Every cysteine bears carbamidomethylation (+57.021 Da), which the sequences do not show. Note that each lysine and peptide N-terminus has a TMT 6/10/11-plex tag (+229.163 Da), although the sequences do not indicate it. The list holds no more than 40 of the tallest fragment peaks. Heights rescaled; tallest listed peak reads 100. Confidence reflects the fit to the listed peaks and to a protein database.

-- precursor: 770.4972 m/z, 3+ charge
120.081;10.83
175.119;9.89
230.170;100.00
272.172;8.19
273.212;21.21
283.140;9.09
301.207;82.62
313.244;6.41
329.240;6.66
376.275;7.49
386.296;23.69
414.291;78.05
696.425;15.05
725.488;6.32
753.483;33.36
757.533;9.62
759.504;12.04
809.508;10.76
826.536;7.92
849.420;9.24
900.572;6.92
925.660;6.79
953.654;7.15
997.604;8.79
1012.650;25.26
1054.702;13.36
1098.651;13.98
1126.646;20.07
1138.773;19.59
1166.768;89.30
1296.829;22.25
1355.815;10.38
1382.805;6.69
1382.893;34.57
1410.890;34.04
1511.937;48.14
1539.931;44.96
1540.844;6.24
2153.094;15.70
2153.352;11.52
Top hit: GIKPVTLELGGKSPLI
Assignment confidence: 0.85
Next best: -
Modifications: only the fixed ones; Chemical formula: C99[13C]12H192N21[15N]3O27; Theoretical neutral mass: 2308.4702 Da; Mass error: -0.2 ppm; Matched intensity: 22%; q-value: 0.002; Protein: 4-trimethylaminobutyraldehyde dehydrogenase (ALDH9A1, P49189); Location: 247-262; Organism: Homo sapiens; Measured neutral mass: 2308.470 Da; Peptide ends: one end was not made by the enzyme
Assignments: 900.572 y7; 757.533 b3; 953.654 b5; 1054.702 b6; 1296.829 b8; 753.483 b11-18^2; 925.660 a5; 230.170 cleaved tag

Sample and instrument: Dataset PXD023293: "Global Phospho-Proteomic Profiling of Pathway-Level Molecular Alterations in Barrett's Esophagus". The sample comes from Homo sapiens. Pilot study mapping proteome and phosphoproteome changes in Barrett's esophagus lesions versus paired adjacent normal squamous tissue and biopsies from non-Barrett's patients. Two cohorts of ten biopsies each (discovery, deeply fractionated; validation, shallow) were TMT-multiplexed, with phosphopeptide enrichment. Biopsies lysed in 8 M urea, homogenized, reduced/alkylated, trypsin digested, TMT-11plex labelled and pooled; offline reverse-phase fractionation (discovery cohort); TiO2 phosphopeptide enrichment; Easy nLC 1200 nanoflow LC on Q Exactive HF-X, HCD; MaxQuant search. Recorded for this sample: material: esophageal biopsy; multiplexed: Barrett's esophagus, paired adjacent normal and non-Barrett's control biopsies. Proteolytic enzyme: trypsin. Mass spectrometer used: Q Exactive HF-X. Fragment peaks have been charge-reduced to 1+ wherever their charge could be determined.